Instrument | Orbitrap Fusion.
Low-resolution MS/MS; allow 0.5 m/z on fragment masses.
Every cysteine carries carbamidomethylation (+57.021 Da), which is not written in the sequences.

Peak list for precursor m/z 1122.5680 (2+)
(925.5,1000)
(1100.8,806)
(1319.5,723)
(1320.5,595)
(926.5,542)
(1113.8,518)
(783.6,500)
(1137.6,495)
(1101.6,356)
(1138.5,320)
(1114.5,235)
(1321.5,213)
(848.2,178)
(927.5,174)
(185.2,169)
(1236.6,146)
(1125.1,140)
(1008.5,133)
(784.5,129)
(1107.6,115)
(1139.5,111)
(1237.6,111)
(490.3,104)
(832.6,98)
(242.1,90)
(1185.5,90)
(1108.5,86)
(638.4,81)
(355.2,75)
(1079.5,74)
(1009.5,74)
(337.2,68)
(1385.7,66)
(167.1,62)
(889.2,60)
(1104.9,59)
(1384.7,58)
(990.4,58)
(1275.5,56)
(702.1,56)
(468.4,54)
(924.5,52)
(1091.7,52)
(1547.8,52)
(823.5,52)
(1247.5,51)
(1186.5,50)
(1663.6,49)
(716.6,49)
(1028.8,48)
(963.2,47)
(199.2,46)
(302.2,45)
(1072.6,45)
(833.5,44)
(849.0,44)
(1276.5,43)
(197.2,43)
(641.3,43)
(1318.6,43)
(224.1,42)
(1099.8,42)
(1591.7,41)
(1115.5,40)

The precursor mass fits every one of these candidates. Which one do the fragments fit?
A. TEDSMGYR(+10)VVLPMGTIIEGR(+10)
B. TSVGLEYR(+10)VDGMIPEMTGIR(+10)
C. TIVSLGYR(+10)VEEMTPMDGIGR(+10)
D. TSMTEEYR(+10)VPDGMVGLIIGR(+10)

D

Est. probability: 0.99
Peak identities:
925.5	y(9)
1319.5	b(11)
1320.5	b(11) 13C
926.5	y(9) 13C
1113.8	precursor-H2O²⁺
783.6	y(14)²⁺
1137.6	y(11)
1138.5	y(11) 13C
848.2	y(15)²⁺
185.2	y(1)
1236.6	y(12)
1008.5	b(8)
1107.6	b(9)
1237.6	y(12) 13C
832.6	b(15)²⁺
242.1	y(2)
1108.5	b(9) 13C
638.4	y(6)
355.2	y(3)
1079.5	a(9)
1009.5	b(8) 13C
337.2	y(3)-H2O
1385.7	y(13)-NH3
167.1	y(1)-H2O
1384.7	y(13)-H2O
990.4	b(8)-H2O
702.1	y(13)²⁺
468.4	y(4)
1547.8	y(14)-H2O
1663.6	b(15)
1028.8	y(18)²⁺
963.2	y(17)²⁺
302.2	b(3)-H2O
224.1	y(2)-H2O